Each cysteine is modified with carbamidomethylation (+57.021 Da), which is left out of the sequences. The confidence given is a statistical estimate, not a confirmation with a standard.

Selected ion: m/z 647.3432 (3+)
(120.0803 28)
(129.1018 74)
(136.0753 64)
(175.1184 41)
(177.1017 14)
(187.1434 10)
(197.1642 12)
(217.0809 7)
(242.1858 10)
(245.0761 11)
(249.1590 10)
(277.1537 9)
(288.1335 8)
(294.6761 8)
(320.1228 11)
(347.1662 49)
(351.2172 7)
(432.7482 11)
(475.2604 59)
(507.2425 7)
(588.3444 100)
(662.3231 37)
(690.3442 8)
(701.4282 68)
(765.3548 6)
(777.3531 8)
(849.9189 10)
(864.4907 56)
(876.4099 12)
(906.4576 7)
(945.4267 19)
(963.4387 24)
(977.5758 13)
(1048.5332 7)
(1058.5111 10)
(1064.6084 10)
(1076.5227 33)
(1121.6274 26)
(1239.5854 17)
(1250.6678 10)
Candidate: KLGFDEEGSLYILKGDR (confidence 99%)
PTMs: none
Monoisotopic mass: 1939.0051 Da
Explained intensity: 81%
Source protein: Calsequestrin-2 (CASQ2, O14958)
Taxon: Homo sapiens
Residues whose order the peaks leave open: G3-E6, G15-D16
Annotation: 175.12: y1; 347.17: y3; 475.26: y4; 588.34: y5; 294.68: y5++; 701.43: y6; 351.22: y6++; 864.49: y7; 432.75: y7++; 977.58: y8; 1064.61: y9; 1121.63: y10; 1250.67: y11; 849.92: y15++; 906.46: y16++; 242.19: b2; 690.34: b6; 876.41: b8; 963.44: b9; 1076.52: b10; 1239.59: b11; 945.43: b9-H2O; 1058.51: b10-H2O; 1048.53: a10; 217.08: internal DE-CO; 245.08: internal DE; 249.16: internal LY-CO; 277.15: internal LY; 320.12: internal GFD; 120.08: immonium F; 136.08: immonium Y

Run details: organism=Homo sapiens. Cleaved with trypsin. Peptides were fragmented with HCD.